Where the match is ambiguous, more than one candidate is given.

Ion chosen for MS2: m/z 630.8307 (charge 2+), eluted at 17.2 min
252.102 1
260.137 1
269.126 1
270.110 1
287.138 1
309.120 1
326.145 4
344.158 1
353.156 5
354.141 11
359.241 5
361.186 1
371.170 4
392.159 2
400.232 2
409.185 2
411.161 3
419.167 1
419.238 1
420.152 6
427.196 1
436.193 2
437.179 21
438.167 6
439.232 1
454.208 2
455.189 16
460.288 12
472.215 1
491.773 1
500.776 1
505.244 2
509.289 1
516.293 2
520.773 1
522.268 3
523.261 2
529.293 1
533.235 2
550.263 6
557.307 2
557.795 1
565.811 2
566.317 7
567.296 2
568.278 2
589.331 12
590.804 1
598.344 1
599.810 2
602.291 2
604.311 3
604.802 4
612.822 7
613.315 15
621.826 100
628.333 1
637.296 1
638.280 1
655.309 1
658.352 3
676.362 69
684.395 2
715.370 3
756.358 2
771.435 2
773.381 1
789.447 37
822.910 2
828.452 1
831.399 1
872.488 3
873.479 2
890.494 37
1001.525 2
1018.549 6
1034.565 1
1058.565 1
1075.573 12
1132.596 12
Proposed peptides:
  QGGQTLSETLAR, 99%
Elemental formula: C51H89N17O20 | Mass error: -0.1 ppm | Intensity explained: 70% | Bond coverage: 9 of 11 | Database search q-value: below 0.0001 | Protein match: TPR domain protein (MXAN_1948, Q1DAY7) | Species: Myxococcus xanthus | Order not shown by the fragments: L10-R12
Ion assignments: 344.158 internal-GGQT; 353.156 b(4)-H2O; 354.141 b(4)-NH3; 359.241 y(3); 371.170 b(4); 454.208 b(5)-H2O; 455.189 b(5)-NH3; 460.288 y(4); 472.215 b(5); 500.776 y(9)-H2O 2+; 557.795 y(11)-H2O 2+; 568.278 b(6)-NH3; 589.331 y(5); 621.826 p-H2O 2+; 655.309 b(7)-NH3; 658.352 y(6)-H2O; 676.362 y(6); 771.435 y(7)-H2O; 789.447 y(7); 872.488 y(8)-H2O; 890.494 y(8); 1001.525 y(9)-NH3; 1018.549 y(9); 1075.573 y(10); 1132.596 y(11)

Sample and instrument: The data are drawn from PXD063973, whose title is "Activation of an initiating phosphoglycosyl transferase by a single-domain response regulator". organism=Myxococcus xanthus DK 1622. The sample: strain: DK1622 background; material: cells. Peptides were generated by digestion with trypsin. For these measurements the instrument was Orbitrap Exploris 480 and fragmentation was done by HCD.